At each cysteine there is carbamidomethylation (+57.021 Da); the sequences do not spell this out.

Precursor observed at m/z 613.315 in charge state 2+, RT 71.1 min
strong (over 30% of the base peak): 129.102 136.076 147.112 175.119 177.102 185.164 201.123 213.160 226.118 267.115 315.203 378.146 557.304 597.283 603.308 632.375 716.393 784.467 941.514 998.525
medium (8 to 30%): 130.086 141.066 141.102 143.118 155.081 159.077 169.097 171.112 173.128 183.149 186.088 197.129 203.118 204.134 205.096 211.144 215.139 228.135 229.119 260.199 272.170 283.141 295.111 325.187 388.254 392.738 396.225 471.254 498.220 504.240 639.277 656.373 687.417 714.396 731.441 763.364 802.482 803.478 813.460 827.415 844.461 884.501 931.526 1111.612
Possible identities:
- M[+15.9949]FEAVGLTVSR [0.99]
Modifications: oxidation on M1
Calculated mass: 1224.6173 Da
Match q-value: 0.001
Source protein: Pseudouridine synthase (Rmet_2034, Q1LLR3)
Protein positions: 428-438
Neutral mass: 1224.615 Da
Assignments: 175.119 y1; 632.375 y6; 731.441 y7; 802.482 y8; 931.526 y9; 295.111 b2; 784.467 y8-H2O; 392.738 y8-H2O++; 267.115 a2

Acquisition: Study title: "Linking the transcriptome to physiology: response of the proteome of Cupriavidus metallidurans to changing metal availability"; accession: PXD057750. Organism: Cupriavidus metallidurans CH34. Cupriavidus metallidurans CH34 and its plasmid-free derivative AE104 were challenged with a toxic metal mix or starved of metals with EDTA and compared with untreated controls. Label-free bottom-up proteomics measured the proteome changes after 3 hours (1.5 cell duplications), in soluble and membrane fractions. Recorded for this sample: medium: Tris-buffered mineral salt medium with sodium gluconate. Peptides were generated by digestion with trypsin. Instrument used: Orbitrap Exploris 480. Fragmentation used: HCD.